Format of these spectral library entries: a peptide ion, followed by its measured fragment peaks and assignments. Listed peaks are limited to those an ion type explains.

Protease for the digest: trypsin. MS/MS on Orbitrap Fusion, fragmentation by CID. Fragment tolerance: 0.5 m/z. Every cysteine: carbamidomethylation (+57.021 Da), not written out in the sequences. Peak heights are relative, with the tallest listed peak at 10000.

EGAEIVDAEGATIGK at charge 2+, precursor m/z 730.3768
> moz: 369.10; rel: 2382; id: b4-H2O
> moz: 482.22; rel: 3210; id: b5-H2O
> moz: 500.24; rel: 1876; id: b5
> moz: 546.31; rel: 2214; id: y6
> moz: 599.38; rel: 1874; id: b6
> moz: 675.43; rel: 1216; id: y7
> moz: 714.39; rel: 1654; id: b7
> moz: 746.53; rel: 2942; id: y8
> moz: 747.43; rel: 874; id: y8 iso1
> moz: 861.48; rel: 6079; id: y9
> moz: 862.51; rel: 1696; id: y9 iso1
> moz: 914.60; rel: 988; id: b9
> moz: 960.53; rel: 10000; id: y10
> moz: 961.46; rel: 2817; id: y10 iso1
> moz: 1073.71; rel: 1370; id: y11
Estimated confidence: almost certain

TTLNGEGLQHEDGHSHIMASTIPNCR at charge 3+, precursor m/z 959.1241
> moz: 546.27; rel: 8145; id: y4
> moz: 659.34; rel: 2419; id: y5
> moz: 742.36; rel: 1827; id: y6-H2O
> moz: 760.35; rel: 1846; id: y6
> moz: 762.52; rel: 1543; id: y13²⁺
> moz: 790.82; rel: 3372; id: y14²⁺
> moz: 847.43; rel: 4858; id: y7
> moz: 848.42; rel: 6968; id: y15²⁺
> moz: 854.39; rel: 1781; id: y23³⁺
> moz: 891.81; rel: 2142; id: y24³⁺
> moz: 913.92; rel: 4836; id: b17²⁺
> moz: 918.39; rel: 3428; id: y8
> moz: 979.82; rel: 1963; id: b18²⁺
> moz: 1045.82; rel: 3076; id: y18²⁺
> moz: 1049.51; rel: 10000; id: y9
> moz: 1050.55; rel: 3582; id: y9 iso1
> moz: 1130.91; rel: 2844; id: y20²⁺
> moz: 1157.02; rel: 1879; id: b22-NH3²⁺ or b22-H2O²⁺
> moz: 1165.76; rel: 1904; id: b22²⁺
> moz: 1195.18; rel: 1759; id: y21²⁺
Estimated confidence: almost certain

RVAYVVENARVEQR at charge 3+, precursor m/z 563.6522
> moz: 175.07; rel: 619; id: y1
> moz: 303.17; rel: 4604; id: y2
> moz: 436.86; rel: 2507; id: y7²⁺
> moz: 589.40; rel: 1583; id: b5
> moz: 629.72; rel: 789; id: b11²⁺
> moz: 694.22; rel: 10000; id: b12²⁺
> moz: 717.71; rel: 890; id: y12²⁺
> moz: 758.47; rel: 1426; id: y6
> moz: 767.18; rel: 2460; id: y13²⁺
> moz: 817.46; rel: 1827; id: b7
Estimated confidence: almost certain